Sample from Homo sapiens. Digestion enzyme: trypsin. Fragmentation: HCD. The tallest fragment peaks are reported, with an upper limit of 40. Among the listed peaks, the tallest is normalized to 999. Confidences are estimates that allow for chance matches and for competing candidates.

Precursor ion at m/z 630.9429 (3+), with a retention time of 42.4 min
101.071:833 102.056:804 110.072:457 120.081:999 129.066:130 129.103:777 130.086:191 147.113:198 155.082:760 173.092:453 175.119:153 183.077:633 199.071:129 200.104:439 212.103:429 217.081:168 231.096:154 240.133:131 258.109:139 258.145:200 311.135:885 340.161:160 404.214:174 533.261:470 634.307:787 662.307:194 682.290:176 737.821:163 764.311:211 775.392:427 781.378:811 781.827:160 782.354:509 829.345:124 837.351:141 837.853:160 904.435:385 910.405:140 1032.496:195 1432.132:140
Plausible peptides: {"EAQAQHN(+0.98)NSEFTEEQK": "about even", "EAQAQHNN(+0.98)SEFTEEQK": "about even"}
The site of the modification is ambiguous.
Organism: Homo sapiens
Fragment ions for the leading candidate: y1 147.113, y3 404.214, y4 533.261, y5 634.307, y6 781.378, y7 910.405, y11^2 682.290, y13^2 781.827, y1-H2O 129.103, y1-NH3 130.086, y2-NH3 258.145, y12-NH3^2 737.821, y14-NH3^2 837.351, b2-H2O 183.077, b3-H2O 311.135, a1 102.056, a2 173.092, SE-H2O internal 199.071, AQ internal 200.104, SE internal 217.081, TE internal 231.096, EQ internal 258.109, imm. Q 101.071, imm. H 110.072, imm. F 120.081, y14-NH3^2 iso1 837.853